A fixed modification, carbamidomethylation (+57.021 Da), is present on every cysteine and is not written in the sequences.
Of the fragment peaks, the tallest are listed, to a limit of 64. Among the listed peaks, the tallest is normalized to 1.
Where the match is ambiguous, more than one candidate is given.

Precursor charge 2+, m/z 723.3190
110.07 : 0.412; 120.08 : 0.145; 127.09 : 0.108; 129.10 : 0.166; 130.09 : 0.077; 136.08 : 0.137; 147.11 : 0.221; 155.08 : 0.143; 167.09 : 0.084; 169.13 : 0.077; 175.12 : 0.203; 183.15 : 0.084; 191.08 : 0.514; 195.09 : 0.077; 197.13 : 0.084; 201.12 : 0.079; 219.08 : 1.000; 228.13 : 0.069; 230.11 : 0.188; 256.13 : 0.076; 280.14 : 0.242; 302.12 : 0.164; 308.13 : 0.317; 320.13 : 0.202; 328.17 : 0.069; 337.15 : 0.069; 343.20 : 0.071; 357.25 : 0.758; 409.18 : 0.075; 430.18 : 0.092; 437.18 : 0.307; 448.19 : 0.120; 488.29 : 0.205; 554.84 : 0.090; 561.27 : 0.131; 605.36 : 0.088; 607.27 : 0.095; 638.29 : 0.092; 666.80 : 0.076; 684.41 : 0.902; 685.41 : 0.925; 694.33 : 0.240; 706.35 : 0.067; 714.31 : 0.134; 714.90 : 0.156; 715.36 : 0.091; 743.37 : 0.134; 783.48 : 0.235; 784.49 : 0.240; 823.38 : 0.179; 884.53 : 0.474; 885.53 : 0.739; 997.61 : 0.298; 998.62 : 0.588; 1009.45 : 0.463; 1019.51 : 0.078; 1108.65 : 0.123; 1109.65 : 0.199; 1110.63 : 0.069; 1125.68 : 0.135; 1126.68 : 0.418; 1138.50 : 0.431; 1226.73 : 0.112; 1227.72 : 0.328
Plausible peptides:
#1 (+42.01)-AGHEWEGWFER	99%
Modified residues: acetylation on the N-terminus; Theoretical neutral mass: 1444.6160 Da; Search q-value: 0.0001; Observed mass: 1444.623 Da; Order not shown by the fragments: G7-E10
Explained peaks: 110.07 [Imm-H], 120.08 [Imm-F], 175.12 [y1], 280.14 [a3], 308.13 [b3], 409.18 [a4], 437.18 [b4], 638.29 [y9++], 666.80 [y10++], 694.33 [y5], 714.31 [p-H2O++], 823.38 [y6], 1009.45 [y7], 1138.50 [y8]
Probable second peptide in the scan: M(+15.99)ATQLTVPVMPIK/2 at m/z 722.90, with 147.11 [y1], 219.08 [b2], 320.13 [b3], 357.25 [y3], 448.19 [b4], 488.29 [y4], 561.27 [b5], 684.41 [y6], 783.48 [y7], 884.53 [y8], 997.61 [y9], 1125.68 [y10], 1226.73 [y11]

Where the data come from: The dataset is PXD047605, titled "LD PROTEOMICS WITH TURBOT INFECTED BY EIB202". The specimen is from Scophthalmus maximus. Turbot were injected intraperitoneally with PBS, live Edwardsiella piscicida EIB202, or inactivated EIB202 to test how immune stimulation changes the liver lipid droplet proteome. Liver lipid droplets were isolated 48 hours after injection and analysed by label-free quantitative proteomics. Enzymatic digestion was performed using trypsin. Mass spectrometer: Q Exactive HF. Fragmentation method: HCD.